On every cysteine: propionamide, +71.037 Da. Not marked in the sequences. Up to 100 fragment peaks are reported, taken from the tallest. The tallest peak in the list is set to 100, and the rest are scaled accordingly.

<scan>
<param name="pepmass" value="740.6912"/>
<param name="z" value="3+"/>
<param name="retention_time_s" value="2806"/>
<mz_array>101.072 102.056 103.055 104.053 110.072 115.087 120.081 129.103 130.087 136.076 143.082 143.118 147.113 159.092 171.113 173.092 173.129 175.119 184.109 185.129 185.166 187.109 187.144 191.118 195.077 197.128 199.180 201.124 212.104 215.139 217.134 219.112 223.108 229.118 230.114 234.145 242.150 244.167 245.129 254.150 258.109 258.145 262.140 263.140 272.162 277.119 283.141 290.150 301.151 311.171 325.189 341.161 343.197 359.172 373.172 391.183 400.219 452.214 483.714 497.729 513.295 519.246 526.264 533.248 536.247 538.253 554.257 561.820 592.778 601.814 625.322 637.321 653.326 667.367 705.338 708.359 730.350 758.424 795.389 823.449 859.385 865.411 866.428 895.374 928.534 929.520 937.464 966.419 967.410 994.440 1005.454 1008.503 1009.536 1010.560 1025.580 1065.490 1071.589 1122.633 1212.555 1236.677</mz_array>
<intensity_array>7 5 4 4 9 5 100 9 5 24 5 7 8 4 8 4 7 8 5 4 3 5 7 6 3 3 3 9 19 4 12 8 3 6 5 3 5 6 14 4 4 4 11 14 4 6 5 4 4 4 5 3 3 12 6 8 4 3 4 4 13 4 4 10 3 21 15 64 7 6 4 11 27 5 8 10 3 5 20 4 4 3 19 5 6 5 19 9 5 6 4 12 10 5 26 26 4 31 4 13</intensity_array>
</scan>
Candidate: VSETHVPDEAFAAASAVFEDK
ID confidence: high
Mods: none
Chemical formula: C98H146N24O35
Calculated mass: 2219.0382 Da
Backbone bonds with an ion: 16 of 20
Order not shown by the fragments: V1-S2, E3-H5, P7-D8
Fragment annotation: 147.113 y1, 262.140 y2, 391.183 y3, 538.253 y4, 637.321 y5, 708.359 y6, 795.389 y7, 866.428 y8, 937.464 y9, 1008.503 y10, 187.109 b2, 554.257 b5, 653.326 b6, 865.411 b8, 497.729 b9²⁺, 1065.490 b10, 533.248 b10²⁺, 1212.555 b11, 129.103 y1-H2O, 130.087 y1-NH3, 373.172 y3-H2O, 536.247 b5-H2O, 526.264 a5, 212.104 int. AAS-H2O, 230.114 int. AAS, 258.145 int. SAV, 290.150 int. AFA, 301.151 int. AAAS, 102.056 E immonium, 110.072 H immonium, 120.081 F immonium

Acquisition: The protease here was trypsin. Note that the instrument was Q Exactive.